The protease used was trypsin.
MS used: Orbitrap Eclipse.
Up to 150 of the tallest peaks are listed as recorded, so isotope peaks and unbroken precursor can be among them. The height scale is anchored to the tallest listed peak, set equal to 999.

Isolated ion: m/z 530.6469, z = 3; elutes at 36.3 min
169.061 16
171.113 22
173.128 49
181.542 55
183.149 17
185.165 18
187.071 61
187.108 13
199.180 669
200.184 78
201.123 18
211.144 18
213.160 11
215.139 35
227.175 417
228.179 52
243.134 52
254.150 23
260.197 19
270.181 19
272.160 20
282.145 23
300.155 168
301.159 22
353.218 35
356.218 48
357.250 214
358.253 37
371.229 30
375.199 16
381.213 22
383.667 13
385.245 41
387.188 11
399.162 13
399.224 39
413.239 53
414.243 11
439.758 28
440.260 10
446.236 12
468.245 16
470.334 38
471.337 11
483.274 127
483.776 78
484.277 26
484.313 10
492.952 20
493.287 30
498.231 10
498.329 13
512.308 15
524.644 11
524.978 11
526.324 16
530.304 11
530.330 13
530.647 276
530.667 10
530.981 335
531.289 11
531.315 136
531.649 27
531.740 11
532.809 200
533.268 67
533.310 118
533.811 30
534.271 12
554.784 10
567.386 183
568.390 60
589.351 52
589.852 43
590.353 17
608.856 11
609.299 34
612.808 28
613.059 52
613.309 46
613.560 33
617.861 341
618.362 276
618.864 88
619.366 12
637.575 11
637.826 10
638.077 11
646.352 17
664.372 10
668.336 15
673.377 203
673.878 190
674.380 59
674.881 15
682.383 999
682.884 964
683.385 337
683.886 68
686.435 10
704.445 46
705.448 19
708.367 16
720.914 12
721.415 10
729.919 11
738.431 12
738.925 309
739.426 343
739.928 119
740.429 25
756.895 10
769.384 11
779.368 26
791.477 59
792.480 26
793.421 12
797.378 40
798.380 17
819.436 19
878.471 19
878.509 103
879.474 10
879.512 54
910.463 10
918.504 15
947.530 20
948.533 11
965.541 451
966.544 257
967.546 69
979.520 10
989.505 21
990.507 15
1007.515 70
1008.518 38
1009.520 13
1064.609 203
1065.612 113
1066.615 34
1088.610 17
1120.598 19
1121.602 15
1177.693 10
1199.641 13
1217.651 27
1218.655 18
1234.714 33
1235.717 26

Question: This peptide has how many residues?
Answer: The peptide is 15 residues long.

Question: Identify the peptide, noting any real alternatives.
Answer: {"ILEGLVSSSHPLPLK": "99%"}

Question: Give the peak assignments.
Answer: y2 = 260.20, y3 = 357.25, y4 = 470.33, y5 = 567.39, y6 = 704.45, y7 = 791.48, y8 = 878.51, y8++ = 439.76, y9 = 965.54, y9++ = 483.27, y10 = 1064.61, y10++ = 532.81, y11 = 1177.69, y11++ = 589.35, y12 = 1234.71, y12++ = 617.86, y13++ = 682.38, y14++ = 738.93, y14+++ = 492.95, b2 = 227.18, b3 = 356.22, b4 = 413.24, b5 = 526.32, b11 = 1120.60, y9-H2O = 947.53, y12-H2O++ = 608.86, y13-H2O++ = 673.38, y14-H2O++ = 729.92, a2 = 199.18, a4 = 385.25, a5 = 498.33, precursor-H2O+++ = 524.64, precursor+++ = 530.65, int. EG-H2O = 169.06, int. GL = 171.11, int. PL-CO = 183.15, int. LV-CO = 185.17, int. EG = 187.07, int. VS = 187.11, int. PL = 211.14, int. LV = 213.16, int. LE-CO = 215.14, int. LE = 243.13, int. GLV = 270.18, int. LEG-H2O = 282.15, int. LEG = 300.16, int. SSSH = 399.16, int. EGLV = 399.22, a2 13C = 200.18, b2 13C = 228.18, int. LEG 13C = 301.16, y3 13C = 358.25, b4 13C = 414.24, y8++ 13C = 440.26, y4 13C = 471.34, y9++ 13C = 483.78, y9++ 13C2 = 484.28, y14+++ 13C = 493.29, precursor-H2O+++ 13C = 524.98, precursor+++ 13C = 530.98, precursor+++ 13C2 = 531.32, precursor+++ 13C3 = 531.65, y10++ 13C = 533.31, y10++ 13C2 = 533.81, y5 13C = 568.39, y11++ 13C = 589.85, y11++ 13C2 = 590.35, y12++ 13C = 618.36, y12++ 13C2 = 618.86, y12++ 13C3 = 619.37, y13-H2O++ 13C = 673.88, y13-H2O++ 13C2 = 674.38, y13-H2O++ 13C3 = 674.88, y13++ 13C = 682.88, y13++ 13C2 = 683.39, y13++ 13C3 = 683.89, y6 13C = 705.45, y14++ 13C = 739.43, y14++ 13C2 = 739.93, y14++ 13C3 = 740.43, y7 13C = 792.48, y8 13C = 879.51, y9-H2O 13C = 948.53, y9 13C = 966.54, y9 13C2 = 967.55, y10 13C = 1065.61, y10 13C2 = 1066.62, b11 13C = 1121.60, y12 13C = 1235.72